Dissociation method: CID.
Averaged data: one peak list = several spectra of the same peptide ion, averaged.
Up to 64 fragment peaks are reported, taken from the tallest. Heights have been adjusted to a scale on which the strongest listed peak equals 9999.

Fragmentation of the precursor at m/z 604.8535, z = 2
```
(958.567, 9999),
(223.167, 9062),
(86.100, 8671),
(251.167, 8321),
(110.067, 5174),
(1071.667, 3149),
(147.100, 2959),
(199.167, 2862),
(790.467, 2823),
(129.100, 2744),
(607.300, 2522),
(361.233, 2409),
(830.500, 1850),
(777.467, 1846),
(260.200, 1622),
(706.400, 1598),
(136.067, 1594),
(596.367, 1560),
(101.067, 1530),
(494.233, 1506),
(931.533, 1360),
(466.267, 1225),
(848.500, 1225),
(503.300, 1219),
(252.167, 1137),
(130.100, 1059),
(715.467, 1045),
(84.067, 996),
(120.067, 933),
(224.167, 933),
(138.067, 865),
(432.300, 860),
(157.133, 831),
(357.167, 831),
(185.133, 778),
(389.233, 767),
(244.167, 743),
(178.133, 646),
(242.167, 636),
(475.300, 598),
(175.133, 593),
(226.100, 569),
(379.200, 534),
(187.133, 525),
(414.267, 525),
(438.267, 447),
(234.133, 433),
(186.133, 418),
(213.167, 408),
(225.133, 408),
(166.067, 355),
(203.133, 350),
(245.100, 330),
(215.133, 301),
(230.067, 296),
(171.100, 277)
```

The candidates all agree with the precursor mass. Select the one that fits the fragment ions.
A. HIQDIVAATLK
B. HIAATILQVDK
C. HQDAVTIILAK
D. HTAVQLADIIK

Answer: A
The b and y ion matches total 12 for A, 3 for B, 1 for C and 2 for D.

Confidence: 0.99
Fragment annotation: 260.20 (y(2)+); 361.23 (y(3)+); 503.30 (y(5)+); 252.17 (y(5)++); 715.47 (y(7)+); 830.50 (y(8)+); 958.57 (y(9)+); 1071.67 (y(10)+); 379.20 (b(3)+); 494.23 (b(4)+); 607.30 (b(5)+); 706.40 (b(6)+); 129.10 (y(1)-H2O+); 414.27 (y(4)-H2O+); 931.53 (b(9)-H2O+); 466.27 (b(9)-H2O++); 110.07 (a(1)+)